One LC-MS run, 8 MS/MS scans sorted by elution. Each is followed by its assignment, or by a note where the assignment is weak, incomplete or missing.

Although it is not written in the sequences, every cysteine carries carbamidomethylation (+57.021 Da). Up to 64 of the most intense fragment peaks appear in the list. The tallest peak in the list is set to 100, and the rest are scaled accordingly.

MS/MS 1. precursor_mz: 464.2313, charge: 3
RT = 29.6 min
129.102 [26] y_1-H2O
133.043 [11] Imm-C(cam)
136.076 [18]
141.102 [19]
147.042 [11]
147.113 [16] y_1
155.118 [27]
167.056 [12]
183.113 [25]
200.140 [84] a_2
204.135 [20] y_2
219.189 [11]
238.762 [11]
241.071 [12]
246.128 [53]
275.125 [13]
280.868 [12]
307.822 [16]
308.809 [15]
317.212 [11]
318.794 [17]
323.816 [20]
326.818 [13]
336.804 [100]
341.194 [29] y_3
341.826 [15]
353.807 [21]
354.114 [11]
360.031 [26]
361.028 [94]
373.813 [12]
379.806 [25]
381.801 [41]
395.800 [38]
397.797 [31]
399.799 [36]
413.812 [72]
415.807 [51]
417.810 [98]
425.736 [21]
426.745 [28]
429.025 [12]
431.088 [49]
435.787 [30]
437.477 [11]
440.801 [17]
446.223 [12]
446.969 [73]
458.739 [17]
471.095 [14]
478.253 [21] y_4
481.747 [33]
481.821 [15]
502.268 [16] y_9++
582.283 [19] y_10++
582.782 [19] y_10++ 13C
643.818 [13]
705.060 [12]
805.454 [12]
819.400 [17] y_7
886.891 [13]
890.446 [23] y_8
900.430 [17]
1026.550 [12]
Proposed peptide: NICIAGHFHHGK
Confidence: very likely
Elemental formula: C61H91N21O15S | Cleavages seen: 8 of 11

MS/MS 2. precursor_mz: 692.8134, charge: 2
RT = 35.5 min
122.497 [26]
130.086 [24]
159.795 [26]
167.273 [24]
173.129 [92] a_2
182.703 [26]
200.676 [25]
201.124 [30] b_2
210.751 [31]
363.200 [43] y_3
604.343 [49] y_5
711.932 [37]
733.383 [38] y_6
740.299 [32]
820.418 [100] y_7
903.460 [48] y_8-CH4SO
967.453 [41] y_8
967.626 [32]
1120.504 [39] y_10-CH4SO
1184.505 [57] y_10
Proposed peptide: SLGCM[Oxidation]SELQTSR
Confidence: near certain
Elemental formula: C53H93N17O22S2 | Cleavages seen: 6 of 11

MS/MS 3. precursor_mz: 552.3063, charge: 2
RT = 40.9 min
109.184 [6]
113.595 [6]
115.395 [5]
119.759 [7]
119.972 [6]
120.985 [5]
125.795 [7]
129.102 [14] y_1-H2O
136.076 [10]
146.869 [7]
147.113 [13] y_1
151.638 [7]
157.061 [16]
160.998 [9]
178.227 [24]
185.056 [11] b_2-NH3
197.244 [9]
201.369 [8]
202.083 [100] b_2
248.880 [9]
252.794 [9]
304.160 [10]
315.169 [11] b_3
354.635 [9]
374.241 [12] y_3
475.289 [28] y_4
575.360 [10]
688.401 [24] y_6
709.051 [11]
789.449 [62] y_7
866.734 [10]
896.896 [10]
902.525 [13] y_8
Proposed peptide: SNITNVTNIK
Confidence: near certain
Elemental formula: C46H82N14O17 | Cleavages seen: 6 of 9

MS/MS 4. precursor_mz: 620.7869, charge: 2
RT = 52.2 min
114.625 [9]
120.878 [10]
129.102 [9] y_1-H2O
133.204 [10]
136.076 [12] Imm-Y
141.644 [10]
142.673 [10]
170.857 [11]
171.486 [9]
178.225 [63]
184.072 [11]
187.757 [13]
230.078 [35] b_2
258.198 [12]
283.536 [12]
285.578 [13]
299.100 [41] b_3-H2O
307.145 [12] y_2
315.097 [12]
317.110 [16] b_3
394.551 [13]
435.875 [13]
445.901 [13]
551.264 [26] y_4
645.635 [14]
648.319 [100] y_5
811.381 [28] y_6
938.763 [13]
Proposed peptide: NDSIYPPFCK
Confidence: near certain
Elemental formula: C56H81N13O17S | Cleavages seen: 6 of 9

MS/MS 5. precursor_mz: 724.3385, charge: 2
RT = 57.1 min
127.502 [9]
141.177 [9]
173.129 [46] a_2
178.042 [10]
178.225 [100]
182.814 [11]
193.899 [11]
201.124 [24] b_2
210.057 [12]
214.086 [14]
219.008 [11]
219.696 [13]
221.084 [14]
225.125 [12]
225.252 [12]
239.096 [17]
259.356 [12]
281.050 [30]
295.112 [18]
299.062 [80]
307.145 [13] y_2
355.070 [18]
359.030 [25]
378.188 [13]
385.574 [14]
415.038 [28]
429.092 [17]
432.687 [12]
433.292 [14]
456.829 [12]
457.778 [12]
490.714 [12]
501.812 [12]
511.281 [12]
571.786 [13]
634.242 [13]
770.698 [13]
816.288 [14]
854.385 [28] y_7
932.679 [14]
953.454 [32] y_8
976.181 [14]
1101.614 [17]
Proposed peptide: SIFM[Oxidation]VNSFQACK
Confidence: very likely
Elemental formula: C63H98N16O19S2 | Cleavages seen: 4 of 11

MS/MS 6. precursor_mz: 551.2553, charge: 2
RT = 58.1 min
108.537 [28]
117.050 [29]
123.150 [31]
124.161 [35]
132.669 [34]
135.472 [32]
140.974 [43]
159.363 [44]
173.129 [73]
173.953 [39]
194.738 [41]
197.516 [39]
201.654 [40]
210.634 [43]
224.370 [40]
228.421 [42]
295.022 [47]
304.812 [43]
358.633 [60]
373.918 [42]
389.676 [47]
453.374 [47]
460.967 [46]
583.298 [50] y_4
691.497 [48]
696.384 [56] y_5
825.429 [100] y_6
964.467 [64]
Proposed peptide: M[Oxidation]EELNFFR
Confidence: very likely
Elemental formula: C49H72N12O15S | Cleavages seen: 3 of 7

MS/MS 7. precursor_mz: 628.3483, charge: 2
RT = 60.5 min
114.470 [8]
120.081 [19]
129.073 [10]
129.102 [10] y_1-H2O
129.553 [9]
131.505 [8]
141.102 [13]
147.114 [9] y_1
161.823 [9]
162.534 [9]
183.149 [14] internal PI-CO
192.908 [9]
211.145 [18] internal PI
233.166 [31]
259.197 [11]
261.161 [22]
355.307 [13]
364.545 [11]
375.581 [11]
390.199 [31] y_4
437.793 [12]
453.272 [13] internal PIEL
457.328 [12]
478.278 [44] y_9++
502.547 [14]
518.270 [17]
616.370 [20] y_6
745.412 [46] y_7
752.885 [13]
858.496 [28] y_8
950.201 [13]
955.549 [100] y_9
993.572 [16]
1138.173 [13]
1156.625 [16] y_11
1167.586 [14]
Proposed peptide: VSNPIELIGGEK
Confidence: near certain
Elemental formula: C55H94N14O19 | Cleavages seen: 7 of 11

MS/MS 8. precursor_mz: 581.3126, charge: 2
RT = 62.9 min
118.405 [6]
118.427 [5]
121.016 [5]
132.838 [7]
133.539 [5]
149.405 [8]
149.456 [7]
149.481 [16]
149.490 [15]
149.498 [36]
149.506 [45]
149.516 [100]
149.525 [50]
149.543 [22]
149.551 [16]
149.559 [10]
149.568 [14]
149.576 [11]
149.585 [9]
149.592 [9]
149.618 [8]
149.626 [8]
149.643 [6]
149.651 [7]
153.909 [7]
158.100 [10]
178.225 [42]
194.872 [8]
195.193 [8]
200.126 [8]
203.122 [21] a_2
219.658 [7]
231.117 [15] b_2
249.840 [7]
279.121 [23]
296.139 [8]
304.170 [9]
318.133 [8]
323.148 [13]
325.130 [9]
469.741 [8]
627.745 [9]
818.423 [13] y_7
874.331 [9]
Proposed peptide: MVLSNLLDEK
Confidence: toss-up

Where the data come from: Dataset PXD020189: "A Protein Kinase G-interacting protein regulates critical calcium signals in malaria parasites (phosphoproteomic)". Sample from Plasmodium berghei ANKA. The study examines how the cGMP-dependent protein kinase PKG controls calcium signals in malaria parasites through its partner protein ICM1. Phosphoproteomic analysis in Plasmodium berghei gametocytes maps a densely phosphorylated ICM1 region whose phosphorylation depends on PKG activity. Proteins separated by SDS-PAGE, 180-220 kDa band excised, in-gel trypsin digestion, TiO2 then Fe-NTA phosphopeptide enrichment; nanoLC C18 90 min gradient, Orbitrap Fusion Lumos DDA with HCD. Sample details: strain: ANKA. Proteins were subjected to digestion with trypsin. The instrument used was Orbitrap Fusion Lumos.